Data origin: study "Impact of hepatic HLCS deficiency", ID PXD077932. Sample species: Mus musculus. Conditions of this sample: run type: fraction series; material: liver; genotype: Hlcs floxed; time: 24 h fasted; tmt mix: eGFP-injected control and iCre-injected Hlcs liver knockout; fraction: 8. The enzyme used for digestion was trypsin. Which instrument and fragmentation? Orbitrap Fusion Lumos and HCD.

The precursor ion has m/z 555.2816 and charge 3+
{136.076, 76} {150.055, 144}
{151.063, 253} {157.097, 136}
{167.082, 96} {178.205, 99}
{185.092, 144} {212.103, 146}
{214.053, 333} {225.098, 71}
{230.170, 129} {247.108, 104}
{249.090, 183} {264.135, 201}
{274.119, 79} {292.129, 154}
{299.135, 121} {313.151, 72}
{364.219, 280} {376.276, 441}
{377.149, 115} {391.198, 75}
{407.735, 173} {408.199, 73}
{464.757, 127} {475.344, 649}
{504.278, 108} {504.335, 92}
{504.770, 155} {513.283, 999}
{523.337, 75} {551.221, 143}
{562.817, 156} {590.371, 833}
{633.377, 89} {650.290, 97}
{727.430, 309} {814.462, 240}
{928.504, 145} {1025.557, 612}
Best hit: TM(ox)QYVPNSHDVK(tmt) - 99%
Formula: C69[13C]4H115N18[15N]O23S
Monoisotopic mass: 1662.8238 Da
Precursor mass error: -0.5 ppm
Matched intensity: 82%
Cleavages seen: 10 of 11
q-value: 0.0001
Measured neutral mass: 1662.823 Da
Fragment matches: y7(2+) = 513.283 | y3 = 590.371 | y2 = 475.344 | y7 = 1025.557 | y1 = 376.276 | y4 = 727.430 | y4(2+) = 364.219 | y5 = 814.462 | internal-QY-CO = 264.135 | b2 = 249.090 | y5(2+) = 407.735 | y8(2+) = 562.817 | y7-NH3(2+) = 504.770 | internal-QY = 292.129 | internal-PN = 212.103 | y6 = 928.504 | b2-CH4SO = 185.092 | internal-PNSHD = 551.221 | cleaved tag = 230.170 | y6(2+) = 464.757 | internal-PNS = 299.135 | b3 = 377.149 | y7-H2O(2+) = 504.278 | internal-PNSHDV = 650.290 | immonium Y = 136.076 | internal-QYV = 391.198 | b3-CH4SO = 313.151 | internal-SH = 225.098